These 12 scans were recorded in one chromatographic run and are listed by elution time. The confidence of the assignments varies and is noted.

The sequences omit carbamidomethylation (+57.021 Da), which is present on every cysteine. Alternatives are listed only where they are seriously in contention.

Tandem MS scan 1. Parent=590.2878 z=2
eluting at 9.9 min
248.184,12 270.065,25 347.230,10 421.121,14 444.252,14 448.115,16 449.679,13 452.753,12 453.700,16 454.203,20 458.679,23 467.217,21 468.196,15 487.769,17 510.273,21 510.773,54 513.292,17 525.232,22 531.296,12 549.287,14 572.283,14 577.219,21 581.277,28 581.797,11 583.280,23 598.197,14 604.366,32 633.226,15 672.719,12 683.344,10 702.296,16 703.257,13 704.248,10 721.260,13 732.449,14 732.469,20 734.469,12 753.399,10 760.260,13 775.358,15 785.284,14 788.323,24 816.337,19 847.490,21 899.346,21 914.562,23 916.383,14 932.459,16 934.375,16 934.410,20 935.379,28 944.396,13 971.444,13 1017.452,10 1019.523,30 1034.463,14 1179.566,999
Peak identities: 347.230 (y3+); 604.366 (y6+); 732.469 (y7+); 847.490 (y8+); 452.753 (y9++); 1019.523 (y10+); 510.273 (y10++); 448.115 (b4+); 633.226 (b6+); 934.410 (b9+); 444.252 (y9-NH3++); 916.383 (b9-H2O+); 581.277 (p-H2O++); 1179.566 (p+)
Candidate: CN(deam)GDKGSITVK
Conf.: probable

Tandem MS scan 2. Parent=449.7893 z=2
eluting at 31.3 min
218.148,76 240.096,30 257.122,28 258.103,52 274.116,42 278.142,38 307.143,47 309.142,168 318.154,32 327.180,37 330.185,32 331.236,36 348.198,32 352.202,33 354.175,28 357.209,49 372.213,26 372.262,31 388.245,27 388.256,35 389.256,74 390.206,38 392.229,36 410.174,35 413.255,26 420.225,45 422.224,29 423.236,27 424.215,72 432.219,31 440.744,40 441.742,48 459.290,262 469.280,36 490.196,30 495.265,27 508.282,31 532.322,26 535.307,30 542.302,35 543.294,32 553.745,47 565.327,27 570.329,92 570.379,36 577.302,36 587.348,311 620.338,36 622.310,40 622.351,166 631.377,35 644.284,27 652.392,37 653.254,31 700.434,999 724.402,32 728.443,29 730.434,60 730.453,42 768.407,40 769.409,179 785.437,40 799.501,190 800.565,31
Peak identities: 218.148 (y2+); 331.236 (y3+); 388.256 (y4+); 459.290 (y5+); 587.348 (y6+); 700.434 (y7+); 799.501 (y8+); 570.329 (y6-NH3+); 257.122 (internal QAG)
Candidate: VVIQAGIAK
Conf.: secure

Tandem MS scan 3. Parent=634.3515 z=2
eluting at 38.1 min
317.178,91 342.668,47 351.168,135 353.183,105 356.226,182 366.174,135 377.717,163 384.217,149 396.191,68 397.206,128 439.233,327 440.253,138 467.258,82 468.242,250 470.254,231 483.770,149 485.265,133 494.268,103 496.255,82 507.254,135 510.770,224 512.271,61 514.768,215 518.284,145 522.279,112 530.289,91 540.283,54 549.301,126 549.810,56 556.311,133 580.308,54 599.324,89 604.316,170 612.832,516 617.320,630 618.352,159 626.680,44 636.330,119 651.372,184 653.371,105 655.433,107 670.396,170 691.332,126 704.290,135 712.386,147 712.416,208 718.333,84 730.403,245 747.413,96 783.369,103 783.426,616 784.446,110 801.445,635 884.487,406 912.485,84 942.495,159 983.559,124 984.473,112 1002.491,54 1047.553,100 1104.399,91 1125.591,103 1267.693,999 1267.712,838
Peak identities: 530.289 (y6+); 617.320 (y7+); 730.403 (y8+); 801.445 (y9+); 884.487 (y10+); 983.559 (y11+); 549.301 (y12++); 384.217 (b4+); 467.258 (b5+); 651.372 (b7+); 512.271 (y6-H2O+); 599.324 (y7-H2O+); 712.386 (y8-H2O+); 783.426 (y9-H2O+); 483.770 (y11-NH3++); 540.283 (y12-H2O++); 1047.553 (b12-NH3+); 356.226 (a4+); 1267.693 (p+)
Candidate: AVNVT(-h2o)AISGPATGK
Conf.: uncertain

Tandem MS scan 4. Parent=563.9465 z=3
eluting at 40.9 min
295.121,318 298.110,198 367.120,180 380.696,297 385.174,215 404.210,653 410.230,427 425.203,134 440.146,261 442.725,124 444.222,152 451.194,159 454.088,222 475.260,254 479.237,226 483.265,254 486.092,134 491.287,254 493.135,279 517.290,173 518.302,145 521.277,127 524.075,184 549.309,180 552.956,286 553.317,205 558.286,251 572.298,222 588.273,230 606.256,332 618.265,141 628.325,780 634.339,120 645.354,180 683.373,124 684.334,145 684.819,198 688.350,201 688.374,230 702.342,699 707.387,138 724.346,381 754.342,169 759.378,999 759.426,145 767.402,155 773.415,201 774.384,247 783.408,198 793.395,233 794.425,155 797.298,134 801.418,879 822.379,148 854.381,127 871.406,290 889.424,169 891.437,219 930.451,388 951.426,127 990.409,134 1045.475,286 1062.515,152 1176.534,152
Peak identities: 404.210 (y4+); 517.290 (y5+); 645.354 (y6+); 380.696 (y7++); 889.424 (y8+); 724.346 (y13++); 702.342 (b6+); 801.418 (b7+); 930.451 (b8+); 1045.475 (b9+); 628.325 (y6-NH3+); 871.406 (y8-H2O+); 410.230 (b4-H2O+); 684.334 (b6-H2O+); 783.408 (b7-H2O+); 773.415 (a7+)
Candidate: ELGKYE(-h2o)VEDQIDAAK
Conf.: favoured

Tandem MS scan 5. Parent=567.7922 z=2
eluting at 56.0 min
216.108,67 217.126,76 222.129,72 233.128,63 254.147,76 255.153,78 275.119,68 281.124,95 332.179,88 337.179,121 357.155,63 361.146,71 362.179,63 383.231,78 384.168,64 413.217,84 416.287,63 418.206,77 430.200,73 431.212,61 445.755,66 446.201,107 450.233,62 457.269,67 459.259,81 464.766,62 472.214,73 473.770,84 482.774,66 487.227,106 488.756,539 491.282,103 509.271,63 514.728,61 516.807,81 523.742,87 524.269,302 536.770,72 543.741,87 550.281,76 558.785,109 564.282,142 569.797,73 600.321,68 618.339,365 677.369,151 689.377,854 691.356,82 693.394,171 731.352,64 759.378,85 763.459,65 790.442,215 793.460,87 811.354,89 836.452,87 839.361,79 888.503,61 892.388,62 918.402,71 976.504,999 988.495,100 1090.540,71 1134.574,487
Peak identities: 618.339 (y5+); 689.377 (y6+); 836.452 (y7+); 976.504 (y9+); 488.756 (y9++); 524.269 (y10++); 446.201 (b5+); 281.124 (b4-H2O+); 418.206 (a5+); 558.785 (p-H2O++); 1134.574 (p+)
Candidate: SAGT(-h2o)FAQLMAR
Conf.: probable

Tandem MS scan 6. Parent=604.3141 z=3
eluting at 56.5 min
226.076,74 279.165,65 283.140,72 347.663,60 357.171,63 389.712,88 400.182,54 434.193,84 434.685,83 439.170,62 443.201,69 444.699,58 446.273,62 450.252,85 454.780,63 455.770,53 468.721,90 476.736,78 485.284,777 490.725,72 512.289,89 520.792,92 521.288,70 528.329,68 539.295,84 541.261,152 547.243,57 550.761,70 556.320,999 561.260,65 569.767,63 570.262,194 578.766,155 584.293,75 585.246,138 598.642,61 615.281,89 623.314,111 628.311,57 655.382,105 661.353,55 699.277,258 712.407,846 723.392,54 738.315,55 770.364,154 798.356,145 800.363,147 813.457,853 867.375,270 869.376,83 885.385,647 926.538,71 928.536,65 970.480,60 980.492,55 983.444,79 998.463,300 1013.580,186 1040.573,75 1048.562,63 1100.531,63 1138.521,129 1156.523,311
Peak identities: 485.284 (y5+); 556.320 (y6+); 655.382 (y7+); 712.407 (y8+); 813.457 (y9+); 926.538 (y10+); 1013.580 (y11+); 585.246 (b5+); 699.277 (b6+); 798.356 (b7+); 885.385 (b8+); 443.201 (b8++); 998.463 (b9+); 1156.523 (b11+); 578.766 (b11++); 628.311 (b12++); 539.295 (y6-NH3+); 439.170 (b4-NH3+); 867.375 (b8-H2O+); 434.193 (b8-H2O++); 434.685 (b8-NH3++); 490.725 (b9-H2O++); 541.261 (b10-H2O++); 1138.521 (b11-H2O+); 569.767 (b11-H2O++); 570.262 (b11-NH3++); 970.480 (a9+); 598.642 (p-NH3+++); 400.182 (internal GENV)
Candidate: HNFGENVSLTGVAGGT(-h2o)IR
Conf.: favoured

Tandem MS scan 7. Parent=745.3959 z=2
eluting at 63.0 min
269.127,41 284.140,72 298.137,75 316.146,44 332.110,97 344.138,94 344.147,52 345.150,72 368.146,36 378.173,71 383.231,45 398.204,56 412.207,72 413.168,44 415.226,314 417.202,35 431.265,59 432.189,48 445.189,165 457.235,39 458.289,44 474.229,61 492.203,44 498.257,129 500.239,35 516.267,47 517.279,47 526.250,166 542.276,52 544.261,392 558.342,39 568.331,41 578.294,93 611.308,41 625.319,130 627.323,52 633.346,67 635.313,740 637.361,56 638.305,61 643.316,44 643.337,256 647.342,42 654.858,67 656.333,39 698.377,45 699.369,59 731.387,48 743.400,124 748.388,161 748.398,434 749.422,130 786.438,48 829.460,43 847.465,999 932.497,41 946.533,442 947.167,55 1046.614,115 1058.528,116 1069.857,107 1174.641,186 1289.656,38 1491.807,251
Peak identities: 415.226 (y4+); 578.294 (y5+); 635.313 (y6+); 748.398 (y7+); 847.465 (y8+); 946.533 (y9+); 1174.641 (y11+); 1289.656 (y12+); 316.146 (b3+); 445.189 (b4+); 544.261 (b5+); 643.337 (b6+); 398.204 (y4-NH3+); 829.460 (y8-H2O+); 298.137 (b3-H2O+); 526.250 (b5-H2O+); 625.319 (b6-H2O+); 516.267 (a5+); 344.147 (internal DEV); 432.189 (internal YGT(-h2o)Q)
Candidate: SLDEVVVIGYGT(-h2o)QK
Conf.: probable

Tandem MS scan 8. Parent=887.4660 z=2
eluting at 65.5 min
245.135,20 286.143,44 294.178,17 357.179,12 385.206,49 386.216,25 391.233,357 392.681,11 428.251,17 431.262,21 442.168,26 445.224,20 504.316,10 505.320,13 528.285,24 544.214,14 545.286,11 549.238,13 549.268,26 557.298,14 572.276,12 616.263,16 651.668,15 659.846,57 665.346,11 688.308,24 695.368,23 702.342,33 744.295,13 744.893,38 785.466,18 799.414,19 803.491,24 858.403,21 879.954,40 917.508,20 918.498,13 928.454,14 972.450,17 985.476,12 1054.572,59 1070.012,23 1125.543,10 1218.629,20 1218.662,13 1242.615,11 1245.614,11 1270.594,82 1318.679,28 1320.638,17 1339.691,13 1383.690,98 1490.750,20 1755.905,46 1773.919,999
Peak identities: 294.178 (y2+); 391.233 (y3+); 504.316 (y4+); 917.508 (y8+); 1054.572 (y9+); 1318.679 (y11+); 659.846 (y11++); 695.368 (y12++); 744.893 (y13++); 286.143 (b3+); 385.206 (b4+); 557.298 (b6+); 972.450 (b9+); 1270.594 (b12+); 1383.690 (b13+); 785.466 (y7-NH3+); 702.342 (b7-H2O+); 1242.615 (a12+); 1773.919 (p+); 544.214 (internal YHDQ)
Candidate: DAVVATYHDQGLIPFK
Conf.: secure

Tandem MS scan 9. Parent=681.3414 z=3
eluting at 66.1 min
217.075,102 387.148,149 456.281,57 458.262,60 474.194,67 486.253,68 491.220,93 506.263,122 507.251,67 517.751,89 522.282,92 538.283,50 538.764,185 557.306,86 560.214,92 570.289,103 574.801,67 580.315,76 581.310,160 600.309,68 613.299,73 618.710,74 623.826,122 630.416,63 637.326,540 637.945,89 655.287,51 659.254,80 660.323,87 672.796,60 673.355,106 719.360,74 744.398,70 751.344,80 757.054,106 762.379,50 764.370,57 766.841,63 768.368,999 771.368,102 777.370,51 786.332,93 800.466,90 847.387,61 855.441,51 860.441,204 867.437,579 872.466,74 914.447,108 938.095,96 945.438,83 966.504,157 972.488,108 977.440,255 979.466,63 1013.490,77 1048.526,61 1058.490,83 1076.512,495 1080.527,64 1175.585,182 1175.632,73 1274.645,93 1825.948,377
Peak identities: 580.315 (y5+); 637.326 (y6+); 768.368 (y7+); 867.437 (y8+); 966.504 (y9+); 1825.948 (y17+); 977.440 (b9+); 1076.512 (b10+); 538.764 (b10++); 1175.585 (b11+); 1274.645 (b12+); 751.344 (y7-NH3+); 387.148 (b4-H2O+); 1058.490 (b10-H2O+); 486.253 (internal KLDE)
Candidate: SESTSKLDEVVVMGFASQK
Conf.: probable

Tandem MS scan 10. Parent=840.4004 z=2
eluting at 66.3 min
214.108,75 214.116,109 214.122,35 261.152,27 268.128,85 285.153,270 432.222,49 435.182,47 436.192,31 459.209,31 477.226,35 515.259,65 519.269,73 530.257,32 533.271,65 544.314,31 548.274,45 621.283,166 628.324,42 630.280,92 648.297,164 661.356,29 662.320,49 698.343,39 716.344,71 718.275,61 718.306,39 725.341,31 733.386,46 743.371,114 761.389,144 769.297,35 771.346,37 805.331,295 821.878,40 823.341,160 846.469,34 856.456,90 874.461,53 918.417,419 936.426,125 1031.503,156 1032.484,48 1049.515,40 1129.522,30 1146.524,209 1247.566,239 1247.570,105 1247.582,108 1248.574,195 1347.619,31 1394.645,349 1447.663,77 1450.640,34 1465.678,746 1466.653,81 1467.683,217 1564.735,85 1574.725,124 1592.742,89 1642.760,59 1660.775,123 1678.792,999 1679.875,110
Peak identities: none
Candidate: no confident match

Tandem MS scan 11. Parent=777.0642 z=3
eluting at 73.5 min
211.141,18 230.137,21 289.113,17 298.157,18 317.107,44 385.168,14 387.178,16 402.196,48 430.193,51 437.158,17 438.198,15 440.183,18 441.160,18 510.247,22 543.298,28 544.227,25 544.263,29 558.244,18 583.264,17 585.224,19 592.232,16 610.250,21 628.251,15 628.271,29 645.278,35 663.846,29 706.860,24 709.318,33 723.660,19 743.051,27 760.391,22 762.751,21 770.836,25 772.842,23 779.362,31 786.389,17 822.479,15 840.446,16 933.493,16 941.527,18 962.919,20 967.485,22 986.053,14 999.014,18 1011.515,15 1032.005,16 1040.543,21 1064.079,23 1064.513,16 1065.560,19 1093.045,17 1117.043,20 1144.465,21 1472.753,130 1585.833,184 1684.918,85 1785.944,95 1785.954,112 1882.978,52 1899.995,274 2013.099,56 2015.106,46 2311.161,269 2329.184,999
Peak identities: 1472.753 (y12+); 1585.833 (y13+); 1684.918 (y14+); 1785.954 (y15+); 1899.995 (y16+); 2013.099 (y17+); 1064.079 (y18++); 317.107 (b3+); 430.193 (b4+); 544.227 (b5+); 645.278 (b6+); 1785.944 (b16+); 1882.978 (y16-NH3+); 628.251 (b6-NH3+); 289.113 (a3+); 402.196 (a4+); 2329.184 (p+)
Candidate: SN(deam)NLNTVIFQIRPTADAYYK
Conf.: favoured
Close rivals: SNN(deam)LNTVIFQIRPTADAYYK [outside chance]

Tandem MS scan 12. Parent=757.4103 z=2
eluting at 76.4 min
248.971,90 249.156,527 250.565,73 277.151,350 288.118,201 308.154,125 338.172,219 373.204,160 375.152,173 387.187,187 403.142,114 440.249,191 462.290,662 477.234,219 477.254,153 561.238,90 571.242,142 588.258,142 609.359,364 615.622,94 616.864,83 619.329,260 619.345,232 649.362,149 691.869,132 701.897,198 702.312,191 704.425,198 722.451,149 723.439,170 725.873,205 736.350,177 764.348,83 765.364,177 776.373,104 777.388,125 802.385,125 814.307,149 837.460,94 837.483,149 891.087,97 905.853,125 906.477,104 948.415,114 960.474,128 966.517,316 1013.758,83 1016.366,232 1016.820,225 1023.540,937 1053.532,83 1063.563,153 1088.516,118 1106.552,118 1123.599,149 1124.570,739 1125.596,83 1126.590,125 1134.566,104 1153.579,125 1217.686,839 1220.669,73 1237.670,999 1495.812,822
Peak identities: 462.290 (y4+); 609.359 (y5+); 722.451 (y6+); 837.483 (y7+); 966.517 (y8+); 1023.540 (y9+); 1124.570 (y10+); 1237.670 (y11+); 619.345 (y11++); 277.151 (b2+); 1153.579 (b10+); 704.425 (y6-H2O+); 1106.552 (y10-H2O+); 691.869 (y12-H2O++); 249.156 (a2+); 288.118 (internal TGE); 477.234 (internal N(deam)LFT)
Candidate: LYLTGEN(deam)LFTITK
Conf.: secure

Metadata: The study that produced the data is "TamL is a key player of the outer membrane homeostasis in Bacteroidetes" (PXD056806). The sample derives from Flavobacterium johnsoniae. The digesting enzyme was trypsin. The mass spectrometer was timsTOF Pro.